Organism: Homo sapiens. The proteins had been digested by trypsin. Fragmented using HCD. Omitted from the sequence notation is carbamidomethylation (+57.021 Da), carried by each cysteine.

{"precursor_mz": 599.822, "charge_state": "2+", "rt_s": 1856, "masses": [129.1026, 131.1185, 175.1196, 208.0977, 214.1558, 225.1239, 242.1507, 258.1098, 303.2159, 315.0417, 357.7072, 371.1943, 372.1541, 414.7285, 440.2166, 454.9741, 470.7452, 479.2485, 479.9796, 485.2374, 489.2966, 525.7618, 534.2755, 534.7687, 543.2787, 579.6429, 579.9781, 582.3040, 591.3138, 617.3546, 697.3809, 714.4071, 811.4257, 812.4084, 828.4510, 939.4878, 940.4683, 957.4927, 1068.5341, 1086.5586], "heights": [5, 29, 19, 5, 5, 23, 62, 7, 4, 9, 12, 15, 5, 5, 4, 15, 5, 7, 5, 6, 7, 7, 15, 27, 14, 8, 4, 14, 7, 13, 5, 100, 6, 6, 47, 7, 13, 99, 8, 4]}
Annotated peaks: y6+ (714.41), y8+ (957.49), b2+ (242.15), y7+ (828.45), y9-NH3++ (534.77), b2-NH3+ (225.12), y1+ (175.12), b3+ (371.19), y9-H2O++ (534.28), y9++ (543.28), y8-NH3+ (940.47), y5+ (617.35), y6++ (357.71), y9-NH3+ (1068.53), prec-NH3++ (591.31), y8++ (479.25), y8-H2O+ (939.49), int. QE (258.11), y3+ (489.30), y7-NH3+ (811.43), b4+ (485.24), y6-NH3+ (697.38), int. QEN (372.15), a2+ (214.16), y7++ (414.73), y2+ (303.22)
ID: LQENPGAWKR
Assignment confidence: 99%
Formula: C53H83N17O15
Bonds covered: 8 of 9
Source protein: Protein KRBA1 (KRBA1, A5PL33)
Organism: Homo sapiens
Measured neutral mass: 1197.629 Da
Order not fixed by the main ion series: G6-A7